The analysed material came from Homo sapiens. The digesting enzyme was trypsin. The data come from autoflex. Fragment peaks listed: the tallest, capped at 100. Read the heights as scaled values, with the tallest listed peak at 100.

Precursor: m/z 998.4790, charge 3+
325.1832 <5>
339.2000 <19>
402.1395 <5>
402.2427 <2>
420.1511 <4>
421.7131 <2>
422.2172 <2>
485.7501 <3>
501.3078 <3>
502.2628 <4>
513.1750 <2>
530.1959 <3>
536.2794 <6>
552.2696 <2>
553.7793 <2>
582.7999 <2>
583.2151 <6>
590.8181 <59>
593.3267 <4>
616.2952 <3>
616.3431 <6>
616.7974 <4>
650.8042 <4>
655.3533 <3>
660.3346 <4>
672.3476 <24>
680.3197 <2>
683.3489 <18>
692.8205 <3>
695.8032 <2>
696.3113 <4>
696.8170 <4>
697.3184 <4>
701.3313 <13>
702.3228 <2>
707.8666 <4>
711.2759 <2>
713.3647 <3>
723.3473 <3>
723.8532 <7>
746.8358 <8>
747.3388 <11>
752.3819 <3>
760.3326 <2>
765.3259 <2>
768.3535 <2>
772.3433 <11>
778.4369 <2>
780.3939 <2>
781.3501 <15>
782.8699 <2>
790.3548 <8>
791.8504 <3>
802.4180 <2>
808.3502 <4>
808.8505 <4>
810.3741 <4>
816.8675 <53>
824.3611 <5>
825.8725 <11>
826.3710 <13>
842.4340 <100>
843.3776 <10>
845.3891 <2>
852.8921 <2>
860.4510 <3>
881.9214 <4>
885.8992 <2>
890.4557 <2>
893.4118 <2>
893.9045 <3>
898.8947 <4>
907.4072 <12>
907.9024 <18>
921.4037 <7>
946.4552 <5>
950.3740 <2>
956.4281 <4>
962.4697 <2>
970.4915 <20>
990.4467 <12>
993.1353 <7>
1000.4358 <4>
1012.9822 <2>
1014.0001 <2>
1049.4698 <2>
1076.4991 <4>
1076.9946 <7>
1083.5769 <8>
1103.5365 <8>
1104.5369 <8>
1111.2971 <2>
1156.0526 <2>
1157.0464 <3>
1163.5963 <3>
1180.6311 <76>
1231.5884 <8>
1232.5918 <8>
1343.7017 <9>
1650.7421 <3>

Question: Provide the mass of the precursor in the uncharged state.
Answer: Evaluating 3 × (m/z − 1.00728) gives 2992.415 Da.

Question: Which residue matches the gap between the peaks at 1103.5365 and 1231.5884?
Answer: The spacing comes out at 128.0519. That corresponds to glutamine (Q), residue mass 128.0586.

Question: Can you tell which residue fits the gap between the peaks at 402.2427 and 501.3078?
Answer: Spacing 99.0651 -> valine (V), residue mass 99.0684.

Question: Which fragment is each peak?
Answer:
402.2427,y(3)+
501.3078,y(4)+
616.3431,y(5)+
842.4340,y(7)+
970.4915,y(8)+
485.7501,y(8)++
1083.5769,y(9)+
1180.6311,y(10)+
590.8181,y(10)++
1343.7017,y(11)+
672.3476,y(11)++
707.8666,y(12)++
881.9214,y(15)++
1156.0526,y(19)++
325.1832,b(3)+
536.2794,b(5)+
683.3489,b(6)+
843.3776,b(7)+
990.4467,b(8)+
1103.5365,b(9)+
1231.5884,b(10)+
1650.7421,b(14)+
1163.5963,y(10)-NH3+
655.3533,a(6)+
339.2000,internal PLQ
420.1511,internal C(+57.02)TSA
502.2628,internal YPLQ
680.3197,internal PLQPED
1104.5369,b(9)+ iso1
1232.5918,b(10)+ iso1

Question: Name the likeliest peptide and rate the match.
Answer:
  PLNPNFC(+57.02)FLQC(+57.02)TSAYPLQPEDVNLR (prob. 0.99)

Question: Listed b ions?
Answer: b3, b5, b6, b7, b8, b9, b10 and b14.

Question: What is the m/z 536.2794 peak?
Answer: The peak at m/z 536.2794 is the ion b(5)+, which here means the first 5 residues (PLNPN), charge 1+.

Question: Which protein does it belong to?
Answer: N-acetylneuraminate-9-phosphate synthase (NANS, Q9NR45), residues 174 to 198.

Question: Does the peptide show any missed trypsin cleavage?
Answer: Zero missed sites.